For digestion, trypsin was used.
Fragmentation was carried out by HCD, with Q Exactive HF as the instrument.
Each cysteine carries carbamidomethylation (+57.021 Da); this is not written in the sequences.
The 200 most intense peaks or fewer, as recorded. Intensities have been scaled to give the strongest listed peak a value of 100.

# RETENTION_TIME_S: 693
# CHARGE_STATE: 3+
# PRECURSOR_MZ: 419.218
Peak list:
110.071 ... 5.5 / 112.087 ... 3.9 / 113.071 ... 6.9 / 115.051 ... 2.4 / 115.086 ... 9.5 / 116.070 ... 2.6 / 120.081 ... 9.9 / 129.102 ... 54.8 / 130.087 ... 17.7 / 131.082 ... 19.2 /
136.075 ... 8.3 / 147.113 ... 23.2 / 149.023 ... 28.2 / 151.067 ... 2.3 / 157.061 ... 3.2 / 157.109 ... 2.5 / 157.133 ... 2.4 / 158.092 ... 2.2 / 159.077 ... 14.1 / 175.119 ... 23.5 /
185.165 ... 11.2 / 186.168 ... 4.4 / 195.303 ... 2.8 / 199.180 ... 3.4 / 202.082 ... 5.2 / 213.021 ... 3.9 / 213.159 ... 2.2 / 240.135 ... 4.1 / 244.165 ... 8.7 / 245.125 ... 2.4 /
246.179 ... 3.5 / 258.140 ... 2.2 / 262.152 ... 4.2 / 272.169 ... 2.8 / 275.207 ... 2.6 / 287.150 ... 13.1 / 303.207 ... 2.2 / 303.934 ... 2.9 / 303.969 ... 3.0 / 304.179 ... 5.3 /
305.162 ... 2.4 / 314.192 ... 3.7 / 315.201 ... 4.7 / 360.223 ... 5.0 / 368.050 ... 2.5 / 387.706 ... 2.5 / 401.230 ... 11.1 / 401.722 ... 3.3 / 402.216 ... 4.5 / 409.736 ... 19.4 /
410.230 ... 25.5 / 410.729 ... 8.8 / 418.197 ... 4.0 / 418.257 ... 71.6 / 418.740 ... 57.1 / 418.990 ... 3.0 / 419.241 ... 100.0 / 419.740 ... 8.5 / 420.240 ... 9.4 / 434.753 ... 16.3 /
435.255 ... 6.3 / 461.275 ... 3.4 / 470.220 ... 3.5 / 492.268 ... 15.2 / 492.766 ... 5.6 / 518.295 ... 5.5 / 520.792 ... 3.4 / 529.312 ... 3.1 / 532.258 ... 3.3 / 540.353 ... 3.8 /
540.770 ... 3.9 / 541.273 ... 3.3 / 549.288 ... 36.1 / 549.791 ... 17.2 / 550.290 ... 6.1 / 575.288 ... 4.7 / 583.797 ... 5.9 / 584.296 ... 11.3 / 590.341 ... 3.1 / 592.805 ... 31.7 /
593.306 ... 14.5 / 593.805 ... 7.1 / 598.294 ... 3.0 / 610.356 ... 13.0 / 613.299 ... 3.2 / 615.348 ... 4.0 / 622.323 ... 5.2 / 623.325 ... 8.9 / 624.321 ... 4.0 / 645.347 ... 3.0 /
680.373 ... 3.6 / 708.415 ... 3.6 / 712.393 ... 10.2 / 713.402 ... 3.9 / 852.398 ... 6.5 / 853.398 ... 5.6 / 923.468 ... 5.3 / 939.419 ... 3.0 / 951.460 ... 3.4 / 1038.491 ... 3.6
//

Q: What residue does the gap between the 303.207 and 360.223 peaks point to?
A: Gap of 57.016 observed, consistent with residue mass 57.021 for glycine (G).

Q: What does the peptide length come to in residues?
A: Length: 13 residues.

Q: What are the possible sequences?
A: ASNDRPPGTGGVK - 99%

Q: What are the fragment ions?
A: y1 = 147.113; y2 = 246.179; y3 = 303.207; y4 = 360.223; y5 = 461.275; y6 = 518.295; y7 = 615.348; y8 = 712.393; y9²⁺ = 434.753; y10²⁺ = 492.268; y11²⁺ = 549.288; y12²⁺ = 592.805; b2 = 159.077; y1-H2O = 129.102; y1-NH3 = 130.087; y11-NH3²⁺ = 540.770; y12-H2O²⁺ = 583.797; y12-NH3²⁺ = 584.296; a2 = 131.082; a3 = 245.125; imm. R-NH3 = 112.087; y9²⁺ 13C = 435.255; y10²⁺ 13C = 492.766; y11-NH3²⁺ 13C = 541.273; y11²⁺ 13C = 549.791; y11²⁺ 13C2 = 550.290; y12²⁺ 13C = 593.306; y12²⁺ 13C2 = 593.805; y8 13C = 713.402